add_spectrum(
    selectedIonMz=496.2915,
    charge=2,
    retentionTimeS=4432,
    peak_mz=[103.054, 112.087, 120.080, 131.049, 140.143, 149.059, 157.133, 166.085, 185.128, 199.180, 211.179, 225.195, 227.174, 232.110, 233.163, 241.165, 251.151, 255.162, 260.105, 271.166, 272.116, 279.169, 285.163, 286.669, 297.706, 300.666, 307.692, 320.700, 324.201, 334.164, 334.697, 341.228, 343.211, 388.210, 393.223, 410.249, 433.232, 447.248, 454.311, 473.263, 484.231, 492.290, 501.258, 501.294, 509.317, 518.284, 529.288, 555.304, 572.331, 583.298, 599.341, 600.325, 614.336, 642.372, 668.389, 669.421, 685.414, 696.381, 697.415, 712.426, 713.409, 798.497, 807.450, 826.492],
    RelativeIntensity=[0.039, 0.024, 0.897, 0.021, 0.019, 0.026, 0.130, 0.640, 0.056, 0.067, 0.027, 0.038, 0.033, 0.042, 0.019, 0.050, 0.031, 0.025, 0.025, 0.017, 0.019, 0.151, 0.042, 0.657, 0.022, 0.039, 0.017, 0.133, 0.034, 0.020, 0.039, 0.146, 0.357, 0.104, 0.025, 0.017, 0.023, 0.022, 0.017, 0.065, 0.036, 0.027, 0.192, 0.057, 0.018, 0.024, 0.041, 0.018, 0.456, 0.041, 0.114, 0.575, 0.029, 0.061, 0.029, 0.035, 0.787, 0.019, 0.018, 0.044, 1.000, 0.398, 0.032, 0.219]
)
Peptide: AIRC[Carbamidomethyl]VLLF 0.99
PTMs: carbamidomethylation on C4
Calculated mass: 990.5685 Da
Precursor mass error: -0.0 ppm
Share of listed intensity explained: 73%
Bond coverage: 6 of 7
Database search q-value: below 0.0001
From protein: Alcohol dehydrogenase 6A (class V) (Adh6a, E9Q5Z6)
Protein positions: 368-375
Taxon: Mus musculus
Observed mass: 990.568 Da
Labelled peaks: immonium R-NH3 (112.09), immonium F (120.08), a2 (157.13), y1 (166.09), b2 (185.13), internal LL-CO (199.18), internal LL (227.17), internal C[Carbamidomethyl]V-CO (232.11), internal C[Carbamidomethyl]V (260.11), y2 (279.17), b5++ (300.67), b3-NH3 (324.20), b3 (341.23), a4 (473.26), b4-NH3 (484.23), b4 (501.26), internal IRC[Carbamidomethyl]V (529.29), a5 (572.33), b5-NH3 (583.30), b5 (600.33), a6 (685.41), b6-NH3 (696.38), b6 (713.41), a7 (798.50), y6 (807.45), b7 (826.49)

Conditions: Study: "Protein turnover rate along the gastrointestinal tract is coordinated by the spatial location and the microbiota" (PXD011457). Source species: Mus musculus. Conditions of this sample: fraction: SAX fraction pH 3. Digested with trypsin. Fragmentation = HCD.